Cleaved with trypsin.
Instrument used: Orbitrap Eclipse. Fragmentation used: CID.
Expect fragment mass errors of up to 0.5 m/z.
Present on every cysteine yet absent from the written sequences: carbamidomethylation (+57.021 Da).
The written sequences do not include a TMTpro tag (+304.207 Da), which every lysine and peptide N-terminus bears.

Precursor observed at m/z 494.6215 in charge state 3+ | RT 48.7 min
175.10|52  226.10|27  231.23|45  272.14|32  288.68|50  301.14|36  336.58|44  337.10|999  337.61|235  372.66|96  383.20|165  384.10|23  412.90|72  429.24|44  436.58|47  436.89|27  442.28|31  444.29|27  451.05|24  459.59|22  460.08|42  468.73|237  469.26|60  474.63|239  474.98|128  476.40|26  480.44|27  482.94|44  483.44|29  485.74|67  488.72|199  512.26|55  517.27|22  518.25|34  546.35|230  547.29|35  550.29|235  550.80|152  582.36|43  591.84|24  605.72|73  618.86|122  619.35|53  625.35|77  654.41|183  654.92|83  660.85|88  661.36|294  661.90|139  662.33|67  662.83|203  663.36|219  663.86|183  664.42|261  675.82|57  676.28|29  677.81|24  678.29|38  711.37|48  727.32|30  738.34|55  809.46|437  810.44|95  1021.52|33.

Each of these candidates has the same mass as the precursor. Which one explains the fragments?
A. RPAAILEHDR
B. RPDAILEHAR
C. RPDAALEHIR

Choice B (RPDAILEHAR). For the b and y ions, the match counts are 4 for A, 15 for B and 9 for C.

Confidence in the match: 99%
Marked peaks: y(1) (175.10), b(3) 2+ (337.10), b(4) 2+ (372.66), y(3) (383.20), y(3) isotope (384.10), b(5) 2+ (429.24), p-H2O 3+ (488.72), y(4) (512.26), b(7) 2+ (550.29), b(8) 2+ (618.86), y(5) (625.35), b(9) 2+ (654.41), y(6) (738.34), y(7) (809.46), y(7) isotope (810.44), y(9) (1021.52)